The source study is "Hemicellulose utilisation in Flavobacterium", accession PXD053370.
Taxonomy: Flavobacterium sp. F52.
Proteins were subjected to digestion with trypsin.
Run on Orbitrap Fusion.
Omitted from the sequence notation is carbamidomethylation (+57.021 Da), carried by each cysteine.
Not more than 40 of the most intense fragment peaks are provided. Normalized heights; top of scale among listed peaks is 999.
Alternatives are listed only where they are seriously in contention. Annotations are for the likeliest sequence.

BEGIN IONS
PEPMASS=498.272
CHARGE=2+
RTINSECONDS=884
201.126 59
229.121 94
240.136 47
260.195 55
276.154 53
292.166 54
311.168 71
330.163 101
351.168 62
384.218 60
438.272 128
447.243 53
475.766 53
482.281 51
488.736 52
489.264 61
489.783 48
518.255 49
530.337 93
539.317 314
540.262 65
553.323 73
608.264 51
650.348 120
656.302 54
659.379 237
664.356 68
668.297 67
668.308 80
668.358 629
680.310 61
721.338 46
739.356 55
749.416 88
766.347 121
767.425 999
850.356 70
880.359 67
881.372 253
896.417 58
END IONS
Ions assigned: y3 = 438.272 | y4 = 539.317 | y5 = 668.358 | y6 = 767.425 | y6(2+) = 384.218 | b2 = 229.121 | b6 = 721.338 | y5-H2O = 650.348 | y6-H2O = 749.416 | b5-H2O = 540.262 | a2 = 201.126 | precursor-H2O(2+) = 489.264 | YK internal = 292.166 | VET internal = 330.163
Proposed sequence: DIVETYKK
Match confidence: secure
Alternatives: none close
PTMs: none; Calculated mass: 994.5335 Da; Bonds covered: 5 of 7; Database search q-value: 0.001; Measured neutral mass: 994.529 Da; Residues whose order the peaks leave open: D1-I2